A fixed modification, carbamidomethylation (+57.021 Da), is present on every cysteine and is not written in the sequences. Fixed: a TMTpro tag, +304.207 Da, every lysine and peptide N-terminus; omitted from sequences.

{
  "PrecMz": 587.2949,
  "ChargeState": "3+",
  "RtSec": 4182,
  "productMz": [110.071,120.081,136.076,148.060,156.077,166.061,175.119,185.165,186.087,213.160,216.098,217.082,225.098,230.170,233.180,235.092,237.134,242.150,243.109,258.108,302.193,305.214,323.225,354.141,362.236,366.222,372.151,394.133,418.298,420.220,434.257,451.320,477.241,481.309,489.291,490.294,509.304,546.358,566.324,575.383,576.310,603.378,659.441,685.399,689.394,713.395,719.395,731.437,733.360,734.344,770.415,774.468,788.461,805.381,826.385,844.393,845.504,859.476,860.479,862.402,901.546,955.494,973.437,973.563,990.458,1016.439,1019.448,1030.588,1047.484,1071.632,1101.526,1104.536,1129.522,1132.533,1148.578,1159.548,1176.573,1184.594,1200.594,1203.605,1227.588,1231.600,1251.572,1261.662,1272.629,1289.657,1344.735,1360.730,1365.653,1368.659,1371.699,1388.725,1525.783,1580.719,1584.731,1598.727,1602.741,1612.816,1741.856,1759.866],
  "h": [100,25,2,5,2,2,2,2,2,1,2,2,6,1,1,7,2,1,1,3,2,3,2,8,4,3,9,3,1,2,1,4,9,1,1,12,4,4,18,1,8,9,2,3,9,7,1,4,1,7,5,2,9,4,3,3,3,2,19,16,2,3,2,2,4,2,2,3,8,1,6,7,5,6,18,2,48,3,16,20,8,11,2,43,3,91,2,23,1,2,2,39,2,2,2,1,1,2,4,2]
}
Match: unknown

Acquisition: The specimen is from Rattus norvegicus. Conditions of this sample: material: hippocampus; time: aged (70 weeks old at start); tmt mix: ethanol gavage and water gavage rats; fraction: 17. Digestion: trypsin. Source instrument: Q Exactive HF.